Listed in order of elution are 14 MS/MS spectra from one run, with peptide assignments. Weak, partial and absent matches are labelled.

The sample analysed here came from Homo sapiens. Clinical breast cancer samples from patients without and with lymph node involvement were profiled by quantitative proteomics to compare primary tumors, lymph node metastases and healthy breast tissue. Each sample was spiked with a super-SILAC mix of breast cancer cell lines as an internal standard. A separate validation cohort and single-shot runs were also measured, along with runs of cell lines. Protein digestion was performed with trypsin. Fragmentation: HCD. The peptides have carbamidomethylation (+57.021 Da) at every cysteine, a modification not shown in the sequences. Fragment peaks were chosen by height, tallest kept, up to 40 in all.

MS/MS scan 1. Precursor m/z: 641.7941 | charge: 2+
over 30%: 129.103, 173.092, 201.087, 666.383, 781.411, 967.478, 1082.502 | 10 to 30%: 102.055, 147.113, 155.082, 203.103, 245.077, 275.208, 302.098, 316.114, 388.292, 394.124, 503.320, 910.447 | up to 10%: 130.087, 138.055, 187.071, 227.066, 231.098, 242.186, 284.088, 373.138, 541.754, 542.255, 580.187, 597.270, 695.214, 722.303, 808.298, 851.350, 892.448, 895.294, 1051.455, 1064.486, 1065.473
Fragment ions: y1 +K = 147.113, y2 +K = 275.208, y3 +I = 388.292, y4 +D = 503.320, y5 +Y = 666.383, y6 +N(+0.98) = 781.411, y7 +E = 910.447, y8 +G = 967.478, y9 +D = 1082.502, y9^2 = 541.754, b2 +AE = 201.087, b3 +D = 316.114, b4 +G = 373.138, b8 = 895.294, y1-18 = 129.103, y1-17 = 130.087, y7-18 = 892.448, y9-18 = 1064.486, y9-17 = 1065.473, y10-18^2 = 597.270, a2 = 173.092, int GE = 187.071, int ED-18 = 227.066, int IK = 242.186, int ED = 245.077, int EDG-18 = 284.088, int EDG = 302.098, int N(+0.98)YD = 394.124, Imm-E = 102.055
Leading candidate: AEDGEN(+0.98)YDIKK
Reliability: 0.99
Residues the ladder does not order: A1-E2

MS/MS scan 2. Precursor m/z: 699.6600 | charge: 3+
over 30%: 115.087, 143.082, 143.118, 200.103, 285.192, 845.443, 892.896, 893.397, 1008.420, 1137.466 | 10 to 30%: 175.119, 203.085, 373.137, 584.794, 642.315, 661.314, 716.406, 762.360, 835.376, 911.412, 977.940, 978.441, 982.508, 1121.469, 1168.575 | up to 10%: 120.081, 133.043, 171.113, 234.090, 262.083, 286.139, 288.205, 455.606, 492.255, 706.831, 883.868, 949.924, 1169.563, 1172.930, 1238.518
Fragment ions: y1 +R = 175.119, y2 +I = 288.205, y6 = 716.406, y7 +E = 845.443, y8 +H = 982.508, y9 +W = 1168.575, y9^2 = 584.794, y10^2 +N(+0.98) = 642.315, y11^2 +E = 706.831, y13^2 +EQ = 835.376, y14^2 +D = 892.896, y16^2 +GI = 977.940, b2 +AA = 143.082, b3 +G = 200.103, y12-17^2 = 762.360, a2 = 115.087, int GI-28 = 143.118, int GI = 171.113, int GID = 286.139, int DEQ = 373.137, y14^2 iso1 = 893.397, y16^2 iso1 = 978.441
Leading candidate: AAGIDEQEN(+0.98)WHEGKENIR
Reliability: 0.98
Residues the ladder does not order: E6-Q7, G13-N16

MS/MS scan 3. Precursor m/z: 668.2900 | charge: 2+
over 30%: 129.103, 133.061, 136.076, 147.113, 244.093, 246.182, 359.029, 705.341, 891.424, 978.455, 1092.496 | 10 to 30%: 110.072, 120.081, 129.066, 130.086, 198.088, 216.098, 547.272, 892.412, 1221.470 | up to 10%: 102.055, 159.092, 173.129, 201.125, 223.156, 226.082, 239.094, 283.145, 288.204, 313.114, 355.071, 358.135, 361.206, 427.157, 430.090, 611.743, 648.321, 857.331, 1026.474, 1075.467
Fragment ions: y1 +K = 147.113, y2 +V = 246.182, y3 +D = 361.206, y5 +GE = 547.272, y6 +T = 648.321, y7 +G = 705.341, y8 +W = 891.424, y9 +S = 978.455, y10 +N = 1092.496, b2 +N(+0.98)Q = 244.093, b3 +N = 358.135, y1-18 = 129.103, y1-17 = 130.086, y10-17 = 1075.467, b2-18 = 226.082, b4-18 = 427.157, a2 = 216.098, Imm-E = 102.055, Imm-W = 159.092
Leading candidate: N(+0.98)QNSWGTGEDVK
Reliability: 0.65
Not ruled out: NQ(+0.98)NSWGTGEDVK [0.25]

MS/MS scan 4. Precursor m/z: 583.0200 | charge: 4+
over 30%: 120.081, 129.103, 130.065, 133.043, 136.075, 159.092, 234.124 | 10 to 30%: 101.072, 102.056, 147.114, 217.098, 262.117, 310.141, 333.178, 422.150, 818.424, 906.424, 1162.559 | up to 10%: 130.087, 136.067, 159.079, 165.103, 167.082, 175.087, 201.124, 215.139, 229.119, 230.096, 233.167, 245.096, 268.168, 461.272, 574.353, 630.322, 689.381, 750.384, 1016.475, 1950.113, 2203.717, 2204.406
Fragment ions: y1 +K = 147.114, y3 +AD = 333.178, y4 +K = 461.272, y5 +I = 574.353, y6 +D = 689.381, y7 +E = 818.424, y10 +SEQ = 1162.559, b2 +NF = 262.117, b3 +C = 422.150, y1-18 = 129.103, y1-17 = 130.087, b2-17 = 245.096, a2 = 234.124, int LS = 201.124, int DI = 229.119, int PPN(+0.98) = 310.141, Imm-Q = 101.072, Imm-E = 102.056, Imm-F = 120.081, Imm-C(cam) = 133.043, Imm-W = 159.092
Leading candidate: NFCPPN(+0.98)HWLSEQEDIKADK
Reliability: 0.95
Residues the ladder does not order: N1-F2, P4-L9, S10-Q12, A17-D18

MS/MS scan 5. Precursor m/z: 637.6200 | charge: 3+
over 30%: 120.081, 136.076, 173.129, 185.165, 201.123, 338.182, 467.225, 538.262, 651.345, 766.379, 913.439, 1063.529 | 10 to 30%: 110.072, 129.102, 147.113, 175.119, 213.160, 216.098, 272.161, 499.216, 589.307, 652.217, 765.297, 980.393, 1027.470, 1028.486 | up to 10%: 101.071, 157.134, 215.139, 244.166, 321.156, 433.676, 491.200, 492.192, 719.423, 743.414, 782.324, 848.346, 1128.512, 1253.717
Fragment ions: y1 +R = 175.119, y2 +Y = 338.182, y3 +E = 467.225, y4 +A = 538.262, y5 +L = 651.345, y6 +D = 766.379, y7 +F = 913.439, b6 = 782.324, b8^2 +TN = 499.216, y2-17 = 321.156, b4-18 = 491.200, b5-17 = 652.217, b6-17 = 765.297, b7-17^2 = 433.676, b8-17 = 980.393, a1 = 101.071, int LT = 215.139, int TN = 216.098, Imm-H = 110.072, Imm-F = 120.081, Imm-Y = 136.076
Leading candidate: QNEHCLTNFDLAEYR selected as M+1
Reliability: 0.85
Residues the ladder does not order: Q1-L6, T7-N8

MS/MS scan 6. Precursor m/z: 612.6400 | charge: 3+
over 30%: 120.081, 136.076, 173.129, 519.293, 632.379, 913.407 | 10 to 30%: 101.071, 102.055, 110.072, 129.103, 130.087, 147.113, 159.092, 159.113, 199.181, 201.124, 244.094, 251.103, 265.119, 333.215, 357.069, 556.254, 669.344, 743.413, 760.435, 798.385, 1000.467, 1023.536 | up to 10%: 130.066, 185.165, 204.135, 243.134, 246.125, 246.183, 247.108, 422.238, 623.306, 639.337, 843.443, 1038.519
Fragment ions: y1 +K = 147.113, y2 +V = 246.183, y3 +S = 333.215, y4 +W = 519.293, y5 +I = 632.379, y6 +Q = 760.435, y8 +DY = 1038.519, b5 = 556.254, b6 +L = 669.344, b7 +E = 798.385, b8 +D = 913.407, y1-18 = 129.103, y1-17 = 130.087, y6-17 = 743.413, int LE = 243.134, Imm-Q = 101.071, Imm-E = 102.055, Imm-H = 110.072, Imm-Y = 136.076, Imm-W = 159.092
Leading candidate: M(+15.99)GHLTLEDYQIWSVK
Reliability: 0.99
Residues the ladder does not order: M1-T5

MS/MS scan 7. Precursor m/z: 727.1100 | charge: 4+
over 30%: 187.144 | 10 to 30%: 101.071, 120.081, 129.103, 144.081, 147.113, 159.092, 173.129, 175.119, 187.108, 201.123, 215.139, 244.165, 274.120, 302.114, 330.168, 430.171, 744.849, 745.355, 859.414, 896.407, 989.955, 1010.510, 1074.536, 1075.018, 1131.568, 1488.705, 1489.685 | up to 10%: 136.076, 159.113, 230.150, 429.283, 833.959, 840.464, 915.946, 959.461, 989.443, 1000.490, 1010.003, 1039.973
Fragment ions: y1 +R = 175.119, y8 = 840.464, y9 +C = 1000.490, y13 = 1488.705, y13^2 = 744.849, y15^2 +TK = 859.414, y16^2 +I = 915.946, y17^2 +S = 959.461, y18^2 +T = 1010.003, y19^2 +E = 1074.536, b2 +TL = 215.139, b3 +D = 330.168, a2 = 187.144, int SI-28 = 173.129, int SI = 201.123, int TK = 230.150, int DW-28 = 274.120, int DW = 302.114, int DWQ = 430.171, Imm-Q = 101.071, Imm-F = 120.081, Imm-W = 159.092, y13^2 iso1 = 745.355, y18^2 iso1 = 1010.510
Leading candidate: TLDWQLETSITKPFDECGGTTHVLR selected as M+1
Reliability: 0.85
Not ruled out: TLDWQ(+0.98)LETSITKPFDECGGTTHVLR [0.05]
Residues the ladder does not order: T1-L2, W4-L6, T11-K12, P13-E16, G18-L24

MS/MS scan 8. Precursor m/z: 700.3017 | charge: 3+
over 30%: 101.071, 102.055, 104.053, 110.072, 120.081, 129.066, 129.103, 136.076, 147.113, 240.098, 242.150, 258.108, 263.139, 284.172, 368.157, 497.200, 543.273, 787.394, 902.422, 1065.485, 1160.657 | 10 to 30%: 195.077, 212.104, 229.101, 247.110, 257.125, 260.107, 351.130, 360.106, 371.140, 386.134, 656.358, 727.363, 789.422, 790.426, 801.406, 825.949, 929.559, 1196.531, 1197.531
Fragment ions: y1 +K = 147.113, y2 +H = 284.172, y4 +MQ = 543.273, y5 +I = 656.358, y6 +M = 787.394, y7 +D = 902.422, y8 +Y = 1065.485, y9 +M = 1196.531, b2 +EQ = 258.108, y1-18 = 129.103, b2-18 = 240.098, b3-18 = 368.157, b4-18 = 497.200, a1 = 102.055, int QQ = 257.125, int MQ = 260.107, Imm-Q = 101.071, Imm-M = 104.053, Imm-H = 110.072, Imm-Y = 136.076, y9 iso1 = 1197.531
Leading candidate: EQQEMQQMYDMIMQHK selected as M+1
Reliability: 0.90
Residues the ladder does not order: E1-Q2, Q3-Q7, M13-Q14

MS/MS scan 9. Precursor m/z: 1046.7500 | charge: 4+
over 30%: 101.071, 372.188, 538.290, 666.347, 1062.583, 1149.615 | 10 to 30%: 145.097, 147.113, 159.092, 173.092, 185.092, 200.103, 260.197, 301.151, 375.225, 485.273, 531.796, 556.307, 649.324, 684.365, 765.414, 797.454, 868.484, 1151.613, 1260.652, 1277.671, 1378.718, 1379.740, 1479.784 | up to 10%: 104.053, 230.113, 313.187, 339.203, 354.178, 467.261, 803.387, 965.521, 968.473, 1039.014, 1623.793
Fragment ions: y1 +K = 147.113, y2 +L = 260.197, y3 +D = 375.225, y4 +Y = 538.290, y5 +Q = 666.347, y6 +V = 765.414, y8 +SL = 965.521, y9 +P = 1062.583, y9^2 = 531.796, y10 +S = 1149.615, y11 +Q = 1277.671, y12 +T = 1378.718, y13 +T = 1479.784, b2 +TA = 173.092, b3 +Q = 301.151, b4 +A = 372.188, b5 +L = 485.273, b6 +A = 556.307, b7 +Q = 684.365, b8 +L = 797.454, b9 +A = 868.484, y5-17 = 649.324, y11-17 = 1260.652, b4-18 = 354.178, b5-18 = 467.261, a2 = 145.097, int SP = 185.092, int AQ = 200.103, int TQ = 230.113, int QAL = 313.187, Imm-Q = 101.071, Imm-M = 104.053, Imm-W = 159.092
Leading candidate: TAQALAQLAAQHSQ(+0.98)SGSTTTSSWDMGSTTQSPSLVQYDLK
Reliability: 0.40
Not ruled out: TAQALAQLAAQ(+0.98)HSQSGSTTTSSWDMGSTTQSPSLVQYDLK [0.40]; TAQALAQLAAQHSQSGSTTTSSWDMGSTTQSPSLVQYDLK selected as M+1 [0.15]

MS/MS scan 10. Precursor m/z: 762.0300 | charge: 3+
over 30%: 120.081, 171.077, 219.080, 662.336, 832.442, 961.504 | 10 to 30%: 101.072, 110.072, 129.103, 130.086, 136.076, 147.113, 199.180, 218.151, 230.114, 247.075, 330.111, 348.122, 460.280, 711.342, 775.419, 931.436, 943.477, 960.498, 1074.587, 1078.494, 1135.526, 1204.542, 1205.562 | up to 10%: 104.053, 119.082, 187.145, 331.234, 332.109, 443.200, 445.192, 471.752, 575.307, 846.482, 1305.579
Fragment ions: y1 +K = 147.113, y2 +A = 218.151, y3 +L = 331.234, y4 +E = 460.280, y5 +D = 575.307, y6 +S = 662.336, y7 +L = 775.419, y8 +G = 832.442, y9 +Q = 960.498, b2 +DM = 247.075, b3 +T = 348.122, b6 +LIH = 711.342, b8 +GY = 931.436, b9 +F = 1078.494, b10 +G = 1135.526, y1-18 = 129.103, y1-17 = 130.086, y9-17 = 943.477, y9-18^2 = 471.752, b3-18 = 330.111, b4-18 = 443.200, b11-18 = 1204.542, a2 = 219.080, int TQ = 230.114, int SDE = 332.109, int LSDE = 445.192, Imm-Q = 101.072, Imm-M = 104.053, Imm-H = 110.072, Imm-F = 120.081, Imm-Y = 136.076, y9 iso1 = 961.504
Leading candidate: DMTLIHGYFGSTQGLSDELAK selected as M+1
Reliability: 0.80
Not ruled out: DMTLIHGYFGSTQ(+0.98)GLSDELAK [0.05]

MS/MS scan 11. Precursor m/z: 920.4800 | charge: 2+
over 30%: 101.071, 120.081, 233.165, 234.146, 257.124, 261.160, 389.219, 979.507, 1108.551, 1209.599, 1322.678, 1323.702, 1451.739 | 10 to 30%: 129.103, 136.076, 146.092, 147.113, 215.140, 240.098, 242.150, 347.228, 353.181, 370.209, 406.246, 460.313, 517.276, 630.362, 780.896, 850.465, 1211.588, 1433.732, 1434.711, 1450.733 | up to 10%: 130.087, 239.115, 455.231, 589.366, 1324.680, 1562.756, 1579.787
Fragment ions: y1 +K = 147.113, y2 +S = 234.146, y3 +I = 347.228, y4 +L = 460.313, y7 +NFE = 850.465, y8 +E = 979.507, y9 +E = 1108.551, y10 +T = 1209.599, y11 +L = 1322.678, y12 +Q = 1450.733, b2 +FL = 261.160, b3 +Q = 389.219, b4 +Q = 517.276, b5 +L = 630.362, y1-18 = 129.103, y1-17 = 130.087, y12-17 = 1433.732, y13-18^2 = 780.896, a2 = 233.165, int LT = 215.140, int LQ = 242.150, int QQ = 257.124, int LQQ = 370.209, Imm-Q = 101.071, Imm-F = 120.081, y12 iso1 = 1451.739
Leading candidate: FLQQLTEENFELISK selected as M+1
Reliability: 0.90
Residues the ladder does not order: F1-L2, N9-E11

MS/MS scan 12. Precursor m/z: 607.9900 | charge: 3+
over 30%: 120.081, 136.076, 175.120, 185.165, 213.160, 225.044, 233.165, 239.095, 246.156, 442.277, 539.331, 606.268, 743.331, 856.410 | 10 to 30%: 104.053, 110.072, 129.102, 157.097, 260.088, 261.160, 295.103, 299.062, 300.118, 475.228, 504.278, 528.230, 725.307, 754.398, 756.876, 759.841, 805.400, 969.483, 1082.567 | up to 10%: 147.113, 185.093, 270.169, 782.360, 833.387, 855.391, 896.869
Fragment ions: y1 +R = 175.120, y2 +A = 246.156, y4 +NN(+0.98) = 475.228, y5 +M = 606.268, y6 +H = 743.331, y7 +L = 856.410, y8 +L = 969.483, y9 +L = 1082.567, y13^2 = 756.876, y14^2 +P = 805.400, b2 +VL = 213.160, a2 = 185.165, int PS-28 = 157.097, int PS = 185.093, int PSD = 300.118, int PSDLD = 528.230, Imm-M = 104.053, Imm-H = 110.072
Leading candidate: VLPSDLDLLLHMNN(+0.98)AR
Reliability: 0.95
Residues the ladder does not order: V1-L2, S4-D7, N13-N14

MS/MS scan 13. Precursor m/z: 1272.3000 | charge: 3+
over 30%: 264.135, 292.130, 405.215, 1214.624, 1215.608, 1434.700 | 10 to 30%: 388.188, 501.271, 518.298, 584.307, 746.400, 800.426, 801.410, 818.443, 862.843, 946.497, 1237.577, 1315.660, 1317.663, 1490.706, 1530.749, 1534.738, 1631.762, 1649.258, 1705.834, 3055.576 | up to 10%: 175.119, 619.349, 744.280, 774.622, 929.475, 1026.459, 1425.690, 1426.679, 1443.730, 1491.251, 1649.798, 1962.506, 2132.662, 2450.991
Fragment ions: y1 +R = 175.119, y6 = 746.400, y10 = 1214.624, y11 +T = 1315.660, y12 +Q = 1443.730, y13 +S = 1530.749, y25^2 = 1434.700, y27^2 +AQ(+0.98) = 1534.738, y30^2 +LTQ = 1705.834, b2 +QY = 292.130, b3 +L = 405.215, b4 +L = 518.298, b5 +T = 619.349, b7 +QA = 818.443, y12-17 = 1426.679, y26-17^2 = 1490.706, b3-17 = 388.188, b4-17 = 501.271, b7-18 = 800.426, b7-17 = 801.410, b8-18 = 929.475, a2 = 264.135
Leading candidate: QYLLTQAQ(+0.98)PGPWEYHSAVLTSQTPEEICANIIR
Reliability: 0.70
Not ruled out: QYLLTQAQPGPWEYHSAVLTSQTPEEICANIIR selected as M+1 [0.20]

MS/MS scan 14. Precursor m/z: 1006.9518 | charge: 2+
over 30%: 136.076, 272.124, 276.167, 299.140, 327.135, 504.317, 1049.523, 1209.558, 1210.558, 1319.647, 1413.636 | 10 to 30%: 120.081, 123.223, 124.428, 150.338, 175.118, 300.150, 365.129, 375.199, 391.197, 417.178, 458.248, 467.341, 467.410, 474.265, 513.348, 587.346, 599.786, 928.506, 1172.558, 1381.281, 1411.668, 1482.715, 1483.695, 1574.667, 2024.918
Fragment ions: y1 +R = 175.118, y2 +T = 276.167, y3 +N(+0.98) = 391.197, y9 = 1049.523, y10 +C = 1209.558, y12 +GF = 1413.636, b2 +YY = 327.135, a2 = 299.140, int CGF = 365.129, Imm-F = 120.081, Imm-Y = 136.076, y10 iso1 = 1210.558
Leading candidate: YYLCGFCPAELFTN(+0.98)TR
Reliability: 0.90
Residues the ladder does not order: L3-C4, G5-F6, P8-T13